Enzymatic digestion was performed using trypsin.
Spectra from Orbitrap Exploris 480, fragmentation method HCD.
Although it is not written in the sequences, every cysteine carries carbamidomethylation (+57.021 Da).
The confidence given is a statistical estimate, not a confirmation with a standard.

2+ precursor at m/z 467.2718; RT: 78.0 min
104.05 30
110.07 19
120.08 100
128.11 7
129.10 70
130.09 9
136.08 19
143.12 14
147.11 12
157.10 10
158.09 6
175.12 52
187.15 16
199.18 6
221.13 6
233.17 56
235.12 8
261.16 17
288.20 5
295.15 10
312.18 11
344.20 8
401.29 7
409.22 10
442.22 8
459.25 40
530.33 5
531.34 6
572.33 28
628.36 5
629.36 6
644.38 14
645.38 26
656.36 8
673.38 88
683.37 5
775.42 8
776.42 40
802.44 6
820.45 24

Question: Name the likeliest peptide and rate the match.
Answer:
- LFTIFHR, firm

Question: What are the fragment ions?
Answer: imm H at 110.07, imm F at 120.08, y1-NH3+ at 158.09, y1+ at 175.12, a2+ at 233.17, b2+ at 261.16, y2-NH3+ at 295.15, y2+ at 312.18, b3-H2O+ at 344.20, y3-NH3+ at 442.22, y3+ at 459.25, y4+ at 572.33, y5-NH3+ at 656.36, y5+ at 673.38, y6-H2O+ at 802.44, y6+ at 820.45